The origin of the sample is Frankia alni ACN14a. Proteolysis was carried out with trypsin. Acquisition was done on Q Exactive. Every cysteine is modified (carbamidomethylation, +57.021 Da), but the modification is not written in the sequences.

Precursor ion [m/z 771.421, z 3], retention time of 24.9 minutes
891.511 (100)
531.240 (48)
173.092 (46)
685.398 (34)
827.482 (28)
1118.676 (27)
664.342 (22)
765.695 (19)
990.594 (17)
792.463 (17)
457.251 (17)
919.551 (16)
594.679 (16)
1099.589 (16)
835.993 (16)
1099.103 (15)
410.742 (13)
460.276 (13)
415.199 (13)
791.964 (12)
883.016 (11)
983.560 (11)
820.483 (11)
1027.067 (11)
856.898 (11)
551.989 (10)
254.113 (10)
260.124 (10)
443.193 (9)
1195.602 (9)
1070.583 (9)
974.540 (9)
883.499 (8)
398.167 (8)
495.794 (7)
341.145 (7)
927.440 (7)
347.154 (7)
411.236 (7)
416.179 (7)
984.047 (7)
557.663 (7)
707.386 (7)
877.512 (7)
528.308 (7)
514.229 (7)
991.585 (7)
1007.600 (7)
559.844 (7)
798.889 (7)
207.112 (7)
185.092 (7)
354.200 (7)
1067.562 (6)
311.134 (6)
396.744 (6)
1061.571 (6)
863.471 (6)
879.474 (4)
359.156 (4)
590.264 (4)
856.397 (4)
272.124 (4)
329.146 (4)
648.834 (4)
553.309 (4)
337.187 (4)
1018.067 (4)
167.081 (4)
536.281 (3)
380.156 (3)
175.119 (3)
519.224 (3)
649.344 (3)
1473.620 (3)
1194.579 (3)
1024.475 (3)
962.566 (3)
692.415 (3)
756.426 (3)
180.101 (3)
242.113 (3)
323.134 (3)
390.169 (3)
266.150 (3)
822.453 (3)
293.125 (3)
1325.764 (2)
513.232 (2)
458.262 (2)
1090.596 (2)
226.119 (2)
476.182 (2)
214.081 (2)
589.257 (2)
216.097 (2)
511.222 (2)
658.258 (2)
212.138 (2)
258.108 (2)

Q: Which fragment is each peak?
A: y2 +GP = 173.092, y3 +S = 260.124, y4 +S = 347.154, y6 +PS = 531.240, y14 = 1194.579, b4 = 457.251, b6 +LH = 707.386, b6++ = 354.200, b7 +L = 820.483, b7++ = 410.742, b8 +V = 919.551, b8++ = 460.276, b9 +A = 990.594, b9++ = 495.794, b10 +K = 1118.676, b10++ = 559.844, b13++ +PPA = 692.415, b16++ +AGA = 791.964, b17++ +A = 827.482, b18++ +Q = 891.511, b20++ +PS = 983.560, b21++ +S = 1027.067, b22++ +S = 1070.583, b23++ +G = 1099.103, y3-H2O = 242.113, y4-H2O = 329.146, y5-H2O = 416.179, y6-H2O = 513.232, b5-NH3 = 553.309, b20-H2O++ = 974.540, b21-H2O++ = 1018.067, b22-H2O++ = 1061.571, PS-H2O internal = 167.081, PS internal = 185.092, QP internal = 226.119, PSS-H2O internal = 254.113, PPA internal = 266.150, PSS internal = 272.124, PPAA internal = 337.187, PSSS internal = 359.156, b16++ M+1 = 792.463

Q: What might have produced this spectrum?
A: RKGDLHLVAKPPAAGAAQPSSSGP
Estimated confidence: near certain

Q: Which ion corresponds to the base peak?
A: What appears at m/z 891.511 is b18++, namely the first 18 residues (RKGDLHLVAKPPAAGAAQ), charge 2+.